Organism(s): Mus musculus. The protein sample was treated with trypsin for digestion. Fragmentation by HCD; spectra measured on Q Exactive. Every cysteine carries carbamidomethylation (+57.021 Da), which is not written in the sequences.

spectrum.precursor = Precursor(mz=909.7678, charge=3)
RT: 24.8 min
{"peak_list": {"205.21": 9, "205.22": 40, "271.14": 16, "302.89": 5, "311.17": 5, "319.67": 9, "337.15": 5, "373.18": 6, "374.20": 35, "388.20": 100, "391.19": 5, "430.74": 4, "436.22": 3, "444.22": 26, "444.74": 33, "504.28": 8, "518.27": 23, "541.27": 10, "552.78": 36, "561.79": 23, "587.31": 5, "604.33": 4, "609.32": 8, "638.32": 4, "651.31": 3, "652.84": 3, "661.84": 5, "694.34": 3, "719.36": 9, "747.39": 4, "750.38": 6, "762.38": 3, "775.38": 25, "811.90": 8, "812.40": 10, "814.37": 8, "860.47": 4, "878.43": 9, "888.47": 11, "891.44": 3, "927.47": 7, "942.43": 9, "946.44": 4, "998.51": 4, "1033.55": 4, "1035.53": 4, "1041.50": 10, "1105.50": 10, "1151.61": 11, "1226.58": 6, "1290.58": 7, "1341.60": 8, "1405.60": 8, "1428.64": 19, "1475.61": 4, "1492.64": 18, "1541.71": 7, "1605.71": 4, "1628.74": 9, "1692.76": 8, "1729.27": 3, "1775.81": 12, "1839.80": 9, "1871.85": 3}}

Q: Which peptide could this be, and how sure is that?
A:
* RSEAPPHIFSISDNAYQYM[Oxidation]LTDR, 99%

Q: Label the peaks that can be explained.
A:
271.14 → b5++
319.67 → b6++
373.18 → b3
388.20 → b7++
391.19 → y3
436.22 → b8-NH3++
444.22 → b4
444.74 → b8++
504.28 → y4
518.27 → b9++
541.27 → b5
552.78 → b10-H2O++
561.79 → b10++
587.31 → y5-CH4SO
609.32 → b11-H2O++
638.32 → b6
651.31 → y5
652.84 → b12-H2O++
661.84 → b12++
719.36 → b13++
747.39 → a7
750.38 → y6-CH4SO
775.38 → b7
811.90 → b15++
812.40 → b15++ isotope
814.37 → y6
860.47 → a8
878.43 → y7-CH4SO
888.47 → b8
942.43 → y7
1035.53 → b9
1041.50 → y8-CH4SO
1105.50 → y8
1226.58 → y10-CH4SO
1290.58 → y10
1341.60 → y11-CH4SO
1405.60 → y11
1428.64 → y12-CH4SO
1475.61 → y12-NH3
1492.64 → y12
1541.71 → y13-CH4SO
1605.71 → y13
1692.76 → y14
1839.80 → y15